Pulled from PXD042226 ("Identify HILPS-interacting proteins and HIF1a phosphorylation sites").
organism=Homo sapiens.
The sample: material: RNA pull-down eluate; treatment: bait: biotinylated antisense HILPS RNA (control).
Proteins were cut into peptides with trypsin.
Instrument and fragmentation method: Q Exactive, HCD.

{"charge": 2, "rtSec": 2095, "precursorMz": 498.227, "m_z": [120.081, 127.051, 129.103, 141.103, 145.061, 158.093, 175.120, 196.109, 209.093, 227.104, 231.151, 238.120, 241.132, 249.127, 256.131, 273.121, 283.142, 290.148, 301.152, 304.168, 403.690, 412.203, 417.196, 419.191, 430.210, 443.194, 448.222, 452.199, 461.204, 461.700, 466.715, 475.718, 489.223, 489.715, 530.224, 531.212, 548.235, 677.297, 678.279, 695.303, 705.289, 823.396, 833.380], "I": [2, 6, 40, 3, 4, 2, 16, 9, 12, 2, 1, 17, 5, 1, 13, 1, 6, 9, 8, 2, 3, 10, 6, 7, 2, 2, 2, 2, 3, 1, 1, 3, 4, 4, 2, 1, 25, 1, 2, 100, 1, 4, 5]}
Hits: {"(cam)-DKFEEDR": 0.70, "D(cam)KFEEDR": 0.15}
The doubt is over which residue is modified.
Protein: Acetyl-CoA carboxylase 1 (ACACA, Q13085)
Taxon: Homo sapiens
Observed mass: 994.439 Da
Labelled peaks (best match):
120.081	imm. F
145.061	a(1)
158.093	y(1)-NH3
175.120	y(1)
273.121	y(2)-NH3
283.142	b(2)-H2O
290.148	y(2)
301.152	b(2)
403.690	y(6)-NH3^2+
412.203	y(6)^2+
419.191	y(3)
430.210	b(3)-H2O
448.222	b(3)
489.223	precursor-H2O^2+
489.715	precursor-NH3^2+
530.224	y(4)-H2O
531.212	y(4)-NH3
548.235	y(4)
677.297	y(5)-H2O
678.279	y(5)-NH3
695.303	y(5)
823.396	y(6)